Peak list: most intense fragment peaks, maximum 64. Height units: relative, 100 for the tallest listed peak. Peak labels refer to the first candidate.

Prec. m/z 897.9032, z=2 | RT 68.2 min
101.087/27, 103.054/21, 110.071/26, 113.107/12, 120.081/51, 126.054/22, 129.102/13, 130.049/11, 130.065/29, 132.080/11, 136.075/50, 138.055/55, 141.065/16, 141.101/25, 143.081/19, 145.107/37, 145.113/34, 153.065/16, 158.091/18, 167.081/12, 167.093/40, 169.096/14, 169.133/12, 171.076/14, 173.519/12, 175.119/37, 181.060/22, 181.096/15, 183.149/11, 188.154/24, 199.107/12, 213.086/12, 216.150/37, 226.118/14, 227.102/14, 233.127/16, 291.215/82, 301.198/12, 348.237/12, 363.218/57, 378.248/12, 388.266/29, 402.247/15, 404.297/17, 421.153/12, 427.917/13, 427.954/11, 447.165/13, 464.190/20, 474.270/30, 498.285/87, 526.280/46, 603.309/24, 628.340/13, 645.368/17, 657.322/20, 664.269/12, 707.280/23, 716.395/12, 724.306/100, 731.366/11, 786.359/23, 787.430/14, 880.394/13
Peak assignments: 724.306: y5, 498.285: a3, 363.218: b2, 120.081: immonium F, 136.075: immonium Y, 526.280: b3, 216.150: b1, 175.119: y1, 188.154: a1, 707.280: y5-NH3, 786.359: b5, 657.322: b4, 464.190: y3, 158.091: y1-NH3, 447.165: y3-NH3, 880.394: y7, 421.153: PYC[+57.0215] internal
Top hit: [+144.1021]-AFYMEEGVPYC[+57.0215]ER (0.99)
Formula: C77[13C]3H115N18[15N]O24S2
Monoisotopic mass: 1793.7875 Da
Precursor mass error: +2.4 ppm
Intensity explained: 40%
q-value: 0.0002
Protein match: PDZ and LIM domain protein 7 (PDLIM7, Q9NR12)
Position in protein: 378-390
Protein's organism: Homo sapiens
Observed mass: 1793.792 Da
Order taken from the database: G7-V8, P9-Y10, C11-E12

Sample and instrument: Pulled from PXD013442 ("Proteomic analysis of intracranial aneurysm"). In terms of species, the sample is from Homo sapiens. The proteins had been digested by trypsin. Data were collected with HCD fragmentation on LTQ Orbitrap.